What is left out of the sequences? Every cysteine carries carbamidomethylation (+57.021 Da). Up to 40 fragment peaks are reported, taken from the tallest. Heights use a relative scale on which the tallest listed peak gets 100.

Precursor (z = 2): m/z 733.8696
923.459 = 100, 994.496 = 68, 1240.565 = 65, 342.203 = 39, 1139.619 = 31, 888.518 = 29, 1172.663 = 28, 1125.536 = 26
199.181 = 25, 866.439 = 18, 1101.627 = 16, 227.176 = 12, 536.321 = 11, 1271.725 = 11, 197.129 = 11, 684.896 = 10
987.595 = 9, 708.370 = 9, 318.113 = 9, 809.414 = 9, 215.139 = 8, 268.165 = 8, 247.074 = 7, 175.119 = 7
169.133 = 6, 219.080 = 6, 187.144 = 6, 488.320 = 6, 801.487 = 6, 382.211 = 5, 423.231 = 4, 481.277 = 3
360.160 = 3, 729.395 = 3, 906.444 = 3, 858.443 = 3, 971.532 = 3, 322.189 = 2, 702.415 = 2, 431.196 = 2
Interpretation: LLDMAGGTGDITFR [0.99]
Formula: C63H103N17O21S
Mass error: +0.8 ppm
Intensity explained: 71%
Backbone bonds with an ion: 11 of 13
Explained peaks:
175.12 → y1
322.19 → y2
423.23 → y3
536.32 → y4
708.37 → y6
809.41 → y7
866.44 → y8
923.46 → y9
994.50 → y10
1125.54 → y11
1240.57 → y12
227.18 → b2
342.20 → b3
199.18 → a2
187.14 → int IT-28
197.13 → int IT-18
215.14 → int IT
219.08 → int DM-28
247.07 → int DM
318.11 → int DMA
360.16 → int LDM
431.20 → int LDMA

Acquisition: The study's record names Spodoptera frugiperda and Trichoplusia ni. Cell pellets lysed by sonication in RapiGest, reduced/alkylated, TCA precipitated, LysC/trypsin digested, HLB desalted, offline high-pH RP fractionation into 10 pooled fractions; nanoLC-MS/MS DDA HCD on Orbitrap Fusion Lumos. Proteins were proteolysed with trypsin. Processing: isotope clusters collapsed and converted to charge 1; other peaks left as measured.